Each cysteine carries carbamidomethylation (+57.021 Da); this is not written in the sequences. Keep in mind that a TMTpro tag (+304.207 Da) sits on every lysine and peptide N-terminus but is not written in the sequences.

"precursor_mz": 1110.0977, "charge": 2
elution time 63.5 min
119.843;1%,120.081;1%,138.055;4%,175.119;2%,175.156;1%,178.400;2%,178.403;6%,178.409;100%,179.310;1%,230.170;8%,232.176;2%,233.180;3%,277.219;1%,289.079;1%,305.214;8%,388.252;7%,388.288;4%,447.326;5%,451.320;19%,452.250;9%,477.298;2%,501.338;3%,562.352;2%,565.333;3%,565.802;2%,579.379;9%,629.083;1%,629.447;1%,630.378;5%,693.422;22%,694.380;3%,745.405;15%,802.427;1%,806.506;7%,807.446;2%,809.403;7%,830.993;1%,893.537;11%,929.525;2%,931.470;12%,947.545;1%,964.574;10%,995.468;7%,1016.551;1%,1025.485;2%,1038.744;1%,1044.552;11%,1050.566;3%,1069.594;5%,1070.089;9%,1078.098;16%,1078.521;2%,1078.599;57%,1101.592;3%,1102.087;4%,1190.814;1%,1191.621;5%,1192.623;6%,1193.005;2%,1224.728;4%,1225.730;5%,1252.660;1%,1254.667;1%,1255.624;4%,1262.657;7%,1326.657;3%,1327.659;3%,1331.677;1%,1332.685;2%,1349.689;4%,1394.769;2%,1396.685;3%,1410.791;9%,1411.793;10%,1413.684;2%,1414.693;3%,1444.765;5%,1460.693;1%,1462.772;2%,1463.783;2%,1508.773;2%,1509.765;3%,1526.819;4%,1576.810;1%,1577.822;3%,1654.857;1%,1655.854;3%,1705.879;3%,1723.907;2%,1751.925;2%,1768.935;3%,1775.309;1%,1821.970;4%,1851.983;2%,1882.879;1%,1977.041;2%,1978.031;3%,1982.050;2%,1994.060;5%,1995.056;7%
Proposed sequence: M(ox)IEDGEIFASINQK
Conf.: 99%
Modified residues: oxidation on M1
Calculated mass: 2218.1801 Da
Intensity explained: 46%
Cleavages seen: 11 of 13
Protein's organism: Homo sapiens
Stretches of unproven order: G5-E6, I7-F8
What each peak is:
120.081,imm F
305.214,cleaved tag
451.320,y1
452.250,b1
501.338,b2-CH4SO
562.352,y2-NH3
565.333,b2
579.379,y2
630.378,b3-CH4SO
693.422,y3
694.380,b3
745.405,b4-CH4SO
802.427,b5-CH4SO
806.506,y4
809.403,b4
893.537,y5
931.470,b6-CH4SO
947.545,y6-NH3
964.574,y6
995.468,b6
1044.552,b7-CH4SO
1078.098,p-CH4SO 2+
1101.592,p-NH3 2+
1102.087,p-NH3 2+ iso1
1191.621,b8-CH4SO
1192.623,b8-CH4SO iso1
1224.728,y8
1225.730,y8 iso1
1255.624,b8
1262.657,b9-CH4SO
1326.657,b9
1327.659,b9 iso1
1349.689,b10-CH4SO
1410.791,y10
1411.793,y10 iso1
1413.684,b10
1414.693,b10 iso1
1462.772,b11-CH4SO
1463.783,b11-CH4SO iso1
1508.773,b11-H2O
1509.765,b11-H2O iso1
1576.810,b12-CH4SO
1654.857,y12

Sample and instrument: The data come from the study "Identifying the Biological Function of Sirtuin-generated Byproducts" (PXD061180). Sample source (organism): Homo sapiens. The sample: strain: HCT116; material: cell lysate; extract: soluble fraction after 48-58 °C heat gradient; multiplexed treatments: water control, O-acetyl-ADP-ribose, ADP-ribose, nicotinamide, NAD, AMP (1 mM each). The digestion used trypsin. How were the spectra acquired? On Orbitrap Fusion Lumos, using HCD.